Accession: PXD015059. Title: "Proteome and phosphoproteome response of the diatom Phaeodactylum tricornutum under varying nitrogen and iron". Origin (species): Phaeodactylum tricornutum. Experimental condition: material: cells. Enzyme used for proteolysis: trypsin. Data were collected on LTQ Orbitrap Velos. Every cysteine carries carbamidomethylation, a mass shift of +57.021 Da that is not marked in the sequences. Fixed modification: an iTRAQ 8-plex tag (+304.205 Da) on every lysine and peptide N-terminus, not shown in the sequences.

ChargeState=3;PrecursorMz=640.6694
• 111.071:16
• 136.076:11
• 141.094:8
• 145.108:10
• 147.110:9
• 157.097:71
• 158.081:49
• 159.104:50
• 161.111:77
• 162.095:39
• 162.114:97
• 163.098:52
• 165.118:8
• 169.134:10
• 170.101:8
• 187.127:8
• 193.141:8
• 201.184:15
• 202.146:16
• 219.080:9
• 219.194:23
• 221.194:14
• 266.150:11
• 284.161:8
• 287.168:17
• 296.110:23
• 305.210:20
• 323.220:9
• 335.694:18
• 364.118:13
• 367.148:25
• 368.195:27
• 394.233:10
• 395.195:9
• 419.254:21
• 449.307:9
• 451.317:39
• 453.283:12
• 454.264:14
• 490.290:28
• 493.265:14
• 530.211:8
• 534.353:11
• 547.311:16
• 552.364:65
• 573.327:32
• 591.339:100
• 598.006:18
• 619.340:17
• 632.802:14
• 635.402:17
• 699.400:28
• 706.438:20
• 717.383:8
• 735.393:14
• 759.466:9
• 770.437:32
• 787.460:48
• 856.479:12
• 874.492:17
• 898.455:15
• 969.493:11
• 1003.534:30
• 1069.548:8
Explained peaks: 451.32 (y1) | 552.36 (y2) | 699.40 (y3) | 770.44 (y4) | 419.25 (b1) | 490.29 (b2) | 591.34 (b3) | 787.46 (b5) | 874.49 (b6) | 1003.53 (b7) | 534.35 (y2-H2O) | 635.40 (y3-CH4SO) | 706.44 (y4-CH4SO) | 1069.55 (y7-CH4SO) | 573.33 (b3-H2O) | 856.48 (b6-H2O) | 759.47 (a5) | 619.34 (parent-CH4SO 3+) | 266.15 (PVS-H2O internal) | 284.16 (PVS internal) | 364.12 (SEM(ox) internal) | 305.21 (tag ion)
Possible sequences:
1. NATPVSEM(ox)AM(ox)TK	99%
Modifications: oxidation on M8 and oxidation on M10
Elemental formula: C66[13C]14H138N20[15N]2O27S2
Theoretical neutral mass: 1918.9954 Da
Error: -4.7 ppm
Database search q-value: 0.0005
Protein match: PX domain-containing protein (PHATRDRAFT_bd1731, B7S4B8)
Organism: Phaeodactylum tricornutum
Neutral mass: 1918.986 Da
Stretches of unproven order: P4-V5